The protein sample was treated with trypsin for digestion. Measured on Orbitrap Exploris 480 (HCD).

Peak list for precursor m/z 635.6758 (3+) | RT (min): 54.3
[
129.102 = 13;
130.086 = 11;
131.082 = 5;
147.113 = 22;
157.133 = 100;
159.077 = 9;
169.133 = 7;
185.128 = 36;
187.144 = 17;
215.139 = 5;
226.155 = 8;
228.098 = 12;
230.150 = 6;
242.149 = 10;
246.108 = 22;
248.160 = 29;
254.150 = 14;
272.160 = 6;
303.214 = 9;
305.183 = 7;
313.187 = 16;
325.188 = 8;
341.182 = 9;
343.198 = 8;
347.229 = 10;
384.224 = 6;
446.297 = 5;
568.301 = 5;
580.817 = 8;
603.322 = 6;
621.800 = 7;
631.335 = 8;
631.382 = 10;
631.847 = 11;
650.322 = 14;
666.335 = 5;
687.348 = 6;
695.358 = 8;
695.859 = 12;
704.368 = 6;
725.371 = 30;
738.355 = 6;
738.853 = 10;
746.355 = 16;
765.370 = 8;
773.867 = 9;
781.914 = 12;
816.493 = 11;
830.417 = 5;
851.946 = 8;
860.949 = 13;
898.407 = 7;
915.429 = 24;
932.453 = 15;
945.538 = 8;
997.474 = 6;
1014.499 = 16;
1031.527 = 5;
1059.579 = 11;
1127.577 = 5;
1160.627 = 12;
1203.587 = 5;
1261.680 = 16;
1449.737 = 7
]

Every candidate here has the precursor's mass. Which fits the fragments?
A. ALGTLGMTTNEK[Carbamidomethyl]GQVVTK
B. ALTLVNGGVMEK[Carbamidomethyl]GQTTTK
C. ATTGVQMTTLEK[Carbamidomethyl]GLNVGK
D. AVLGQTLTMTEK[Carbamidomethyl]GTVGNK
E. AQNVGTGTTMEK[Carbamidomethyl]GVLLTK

A, ALGTLGMTTNEK[Carbamidomethyl]GQVVTK. b and y ions that find a matching peak: 20 for A, 4 for B, 1 for C, 2 for D and 2 for E.

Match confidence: 0.85
Annotation: y_1-H2O at 129.102; y_1-NH3 at 130.086; int GT-CO at 131.082; y_1 at 147.113; a_2 at 157.133; int GT at 159.077; b_2 at 185.128; y_4-NH3^2 at 215.139; y_2-H2O at 230.150; b_3 at 242.149; y_2 at 248.160; int LGT-H2O at 254.150; int LGT at 272.160; b_4-H2O at 325.188; b_4 at 343.198; y_3 at 347.229; int GQVV at 384.224; y_4 at 446.297; y_10^2 at 580.817; y_11^2 at 631.335; y_6 at 631.382; b_13^2 at 666.335; y_13^2 at 725.371; y_14^2 at 781.914; y_7 at 816.493; y_16-H2O^2 at 851.946; y_16^2 at 860.949; y_8 at 945.538; y_9 at 1059.579; y_10 at 1160.627; y_11 at 1261.680; y_13 at 1449.737